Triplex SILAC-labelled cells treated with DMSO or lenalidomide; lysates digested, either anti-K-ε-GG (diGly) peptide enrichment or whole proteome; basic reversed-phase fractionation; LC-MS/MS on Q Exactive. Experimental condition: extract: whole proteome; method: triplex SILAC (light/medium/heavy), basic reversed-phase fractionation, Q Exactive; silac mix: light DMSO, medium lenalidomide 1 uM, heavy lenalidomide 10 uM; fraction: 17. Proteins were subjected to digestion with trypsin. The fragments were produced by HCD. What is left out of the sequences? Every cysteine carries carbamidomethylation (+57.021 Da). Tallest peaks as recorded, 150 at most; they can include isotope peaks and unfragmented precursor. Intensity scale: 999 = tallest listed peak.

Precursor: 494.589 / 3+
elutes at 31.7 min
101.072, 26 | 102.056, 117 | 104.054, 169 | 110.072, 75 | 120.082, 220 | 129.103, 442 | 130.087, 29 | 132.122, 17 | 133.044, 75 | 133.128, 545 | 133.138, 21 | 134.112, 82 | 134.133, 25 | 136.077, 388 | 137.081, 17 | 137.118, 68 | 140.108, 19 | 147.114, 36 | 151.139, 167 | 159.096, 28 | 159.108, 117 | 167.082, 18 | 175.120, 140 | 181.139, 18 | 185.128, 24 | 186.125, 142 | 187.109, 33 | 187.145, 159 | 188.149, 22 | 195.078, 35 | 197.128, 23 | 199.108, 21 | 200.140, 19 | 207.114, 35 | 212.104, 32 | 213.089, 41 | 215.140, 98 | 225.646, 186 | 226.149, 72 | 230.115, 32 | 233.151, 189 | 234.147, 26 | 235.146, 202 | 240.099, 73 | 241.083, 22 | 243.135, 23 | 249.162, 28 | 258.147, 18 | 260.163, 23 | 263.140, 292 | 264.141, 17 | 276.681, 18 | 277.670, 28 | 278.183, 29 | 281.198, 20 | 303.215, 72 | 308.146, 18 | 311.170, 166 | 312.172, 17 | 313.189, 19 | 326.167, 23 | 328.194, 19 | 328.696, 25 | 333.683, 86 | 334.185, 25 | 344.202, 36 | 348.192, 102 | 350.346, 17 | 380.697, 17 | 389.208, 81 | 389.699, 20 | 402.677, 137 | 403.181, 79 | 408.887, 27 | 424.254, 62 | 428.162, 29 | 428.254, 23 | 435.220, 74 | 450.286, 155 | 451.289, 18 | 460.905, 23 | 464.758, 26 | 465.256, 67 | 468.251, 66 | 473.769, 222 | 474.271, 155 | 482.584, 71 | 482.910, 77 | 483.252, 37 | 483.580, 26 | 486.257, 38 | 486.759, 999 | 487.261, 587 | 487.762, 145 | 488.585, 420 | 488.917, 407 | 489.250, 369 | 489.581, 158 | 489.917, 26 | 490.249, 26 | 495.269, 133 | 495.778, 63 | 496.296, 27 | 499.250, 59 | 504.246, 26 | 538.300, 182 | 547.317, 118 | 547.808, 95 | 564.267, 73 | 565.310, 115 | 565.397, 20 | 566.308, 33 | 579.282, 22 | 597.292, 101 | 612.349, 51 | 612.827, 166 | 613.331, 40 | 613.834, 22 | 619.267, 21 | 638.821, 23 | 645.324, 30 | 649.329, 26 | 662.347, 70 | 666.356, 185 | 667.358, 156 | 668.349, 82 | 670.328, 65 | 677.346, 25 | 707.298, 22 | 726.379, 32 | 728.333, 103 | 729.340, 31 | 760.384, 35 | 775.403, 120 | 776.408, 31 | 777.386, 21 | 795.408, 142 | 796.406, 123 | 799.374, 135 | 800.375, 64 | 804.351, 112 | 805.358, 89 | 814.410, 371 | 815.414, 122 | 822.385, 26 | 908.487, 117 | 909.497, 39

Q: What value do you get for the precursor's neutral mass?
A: A neutral mass of 1480.745 Da follows from (m/z − 1.00728) × 3.

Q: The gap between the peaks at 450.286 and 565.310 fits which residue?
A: The spacing comes out at 115.024. That corresponds to aspartate (D), residue mass 115.027.

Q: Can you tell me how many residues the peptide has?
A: 12 residues.

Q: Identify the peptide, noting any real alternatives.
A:
1. QEMGKLETDFKR (confidence 0.99)

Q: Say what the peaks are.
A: a1 101.072 | E immonium 102.056 | M immonium 104.054 | F immonium 120.082 | y1 175.120 | y3^2 225.646 | y3^2+i 226.149 | a2 230.115 | b2-18 240.099 | b2-17 241.083 | y2 303.215 | y5^2 333.683 | y5^2+i 334.185 | y10^3 408.887 | b4-18 428.162 | int. GKLE 428.254 | y3 450.286 | y3+i 451.289 | parent-18^3 488.585 | parent-18^3+i 488.917 | parent-18^3+2i 489.250 | parent-18^3+3i 489.581 | y9-18^2 538.300 | y4 565.310 | y10^2 612.827 | y10^2+i 613.331 | y10^2+2i 613.834 | y5-17 649.329 | y5 666.356 | y5+i 667.358 | y11-18^2 668.349 | b6-17 670.328 | y11^2 677.346 | y6-18 777.386 | y6 795.408 | y6+i 796.406 | b7-17 799.374 | b7-17+i 800.375 | y7 908.487 | y7+i 909.497